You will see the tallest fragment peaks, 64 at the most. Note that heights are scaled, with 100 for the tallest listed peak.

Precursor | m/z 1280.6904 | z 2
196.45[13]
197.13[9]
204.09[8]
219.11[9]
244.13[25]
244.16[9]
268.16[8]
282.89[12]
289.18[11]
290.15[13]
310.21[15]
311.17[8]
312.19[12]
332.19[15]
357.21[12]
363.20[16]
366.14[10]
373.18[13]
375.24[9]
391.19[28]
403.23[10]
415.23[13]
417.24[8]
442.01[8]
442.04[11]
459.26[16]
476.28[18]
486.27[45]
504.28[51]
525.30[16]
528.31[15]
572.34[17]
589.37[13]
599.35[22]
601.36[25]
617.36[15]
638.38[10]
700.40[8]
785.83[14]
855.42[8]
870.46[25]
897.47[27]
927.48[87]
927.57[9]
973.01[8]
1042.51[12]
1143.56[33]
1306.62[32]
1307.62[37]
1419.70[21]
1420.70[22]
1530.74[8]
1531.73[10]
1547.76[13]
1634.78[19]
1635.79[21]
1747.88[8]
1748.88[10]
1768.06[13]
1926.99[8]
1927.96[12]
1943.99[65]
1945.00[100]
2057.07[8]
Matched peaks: {"y3": 289.18, "y4": 417.24, "y6": 601.36, "y9": 870.46, "y10": 927.48, "y11": 1042.51, "y12": 1143.56, "y13": 1306.62, "y14": 1419.70, "y15": 1547.76, "y16": 1634.78, "y17": 1747.88, "y19": 1943.99, "y20": 2057.07, "b3": 244.13, "b4": 391.19, "b5": 504.28, "b6": 617.36, "y15-NH3": 1530.74, "b4-H2O": 373.18, "b5-H2O": 486.27, "b6-H2O": 599.35, "a4": 363.20, "a5": 476.28, "a6": 589.37, "int PV": 197.13, "int AF": 219.11, "int AAF": 290.15, "int LPV": 310.21, "int AFL": 332.19, "int AAFL": 403.23, "int PVLSQ": 525.30, "int PVLSQI": 638.38, "y13 isotope": 1307.62, "y14 isotope": 1420.70, "y15-NH3 isotope": 1531.73, "y16 isotope": 1635.79, "y17 isotope": 1748.88, "y19 isotope": 1945.00}
Likeliest peptide: TAAFLLPVLSQIYTDGPGDALQAAK
Estimated probability: 0.99
Mods: none
Elemental formula: C117H186N28O36
Explained intensity: 76%
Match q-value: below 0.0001
From protein: RNA helicase (LOC115587515, A0A671TVN7)
Position in protein: 290-314
Species: Sparus aurata

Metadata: The sample derives from Sparus aurata. Sample conditions: material: skin mucus; treatment: repeated net-handling. The peptides come from proteins digested with trypsin. Instrument: Q Exactive.